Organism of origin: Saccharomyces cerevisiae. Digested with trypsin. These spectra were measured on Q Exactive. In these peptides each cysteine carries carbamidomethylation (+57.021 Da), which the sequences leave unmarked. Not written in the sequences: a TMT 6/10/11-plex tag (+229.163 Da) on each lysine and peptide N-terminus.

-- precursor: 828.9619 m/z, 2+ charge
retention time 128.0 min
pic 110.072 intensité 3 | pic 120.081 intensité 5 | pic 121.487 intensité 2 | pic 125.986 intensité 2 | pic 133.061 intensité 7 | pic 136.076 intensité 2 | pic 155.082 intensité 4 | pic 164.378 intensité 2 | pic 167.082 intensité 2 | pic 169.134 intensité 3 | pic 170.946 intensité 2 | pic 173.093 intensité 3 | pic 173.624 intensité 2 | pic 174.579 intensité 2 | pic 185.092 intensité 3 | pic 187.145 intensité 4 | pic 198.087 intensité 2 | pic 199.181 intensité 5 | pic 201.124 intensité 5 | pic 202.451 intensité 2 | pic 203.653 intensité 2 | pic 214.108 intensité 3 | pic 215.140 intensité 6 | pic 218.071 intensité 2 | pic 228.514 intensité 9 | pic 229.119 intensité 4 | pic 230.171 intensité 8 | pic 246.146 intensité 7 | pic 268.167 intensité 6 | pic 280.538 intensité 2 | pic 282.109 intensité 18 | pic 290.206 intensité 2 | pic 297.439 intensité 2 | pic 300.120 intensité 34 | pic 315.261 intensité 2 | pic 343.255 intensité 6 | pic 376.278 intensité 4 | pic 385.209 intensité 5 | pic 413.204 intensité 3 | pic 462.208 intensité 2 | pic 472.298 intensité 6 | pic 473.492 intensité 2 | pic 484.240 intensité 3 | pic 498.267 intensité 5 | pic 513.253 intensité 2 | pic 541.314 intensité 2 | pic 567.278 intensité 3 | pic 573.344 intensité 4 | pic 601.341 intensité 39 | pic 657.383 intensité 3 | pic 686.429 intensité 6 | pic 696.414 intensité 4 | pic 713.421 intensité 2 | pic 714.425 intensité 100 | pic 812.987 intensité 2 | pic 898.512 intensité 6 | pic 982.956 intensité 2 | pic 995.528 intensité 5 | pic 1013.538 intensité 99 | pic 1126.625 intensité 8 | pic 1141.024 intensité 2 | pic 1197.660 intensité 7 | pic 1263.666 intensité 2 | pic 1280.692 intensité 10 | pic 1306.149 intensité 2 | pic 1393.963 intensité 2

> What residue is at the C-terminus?
Asparagine, i.e. N.

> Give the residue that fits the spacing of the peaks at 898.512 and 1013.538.
The peaks are 115.026 apart, matching aspartate (D) with residue mass 115.027.

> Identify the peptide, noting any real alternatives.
{"IEELPSDIATLLN": 0.99}

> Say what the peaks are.
y1: 133.06
y2: 246.15
b1: 343.26
b2: 472.30
b3: 601.34
b4: 714.43
b6: 898.51
b7: 1013.54
b8: 1126.63
b9: 1197.66
y2-NH3: 229.12
b4-H2O: 696.41
b7-H2O: 995.53
b10-H2O: 1280.69
a1: 315.26
a3: 573.34
a4: 686.43
internal AT-H2O: 155.08
internal PS-H2O: 167.08
internal AT: 173.09
internal PS: 185.09
internal TL-CO: 187.15
internal TL: 215.14
internal PSD-H2O: 282.11
internal PSD: 300.12
internal LPSD: 413.20
internal PSDIA: 484.24
cleaved tag: 230.17

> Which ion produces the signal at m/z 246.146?
m/z: 246.146 | Ion: y2 | Description: the last 2 residues (LN), charge 1+

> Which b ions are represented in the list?
b1, b2, b3, b4, b6, b7, b8 and b9.

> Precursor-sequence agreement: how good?
A theoretical m/z of 828.9665 puts the error at -5.6 ppm.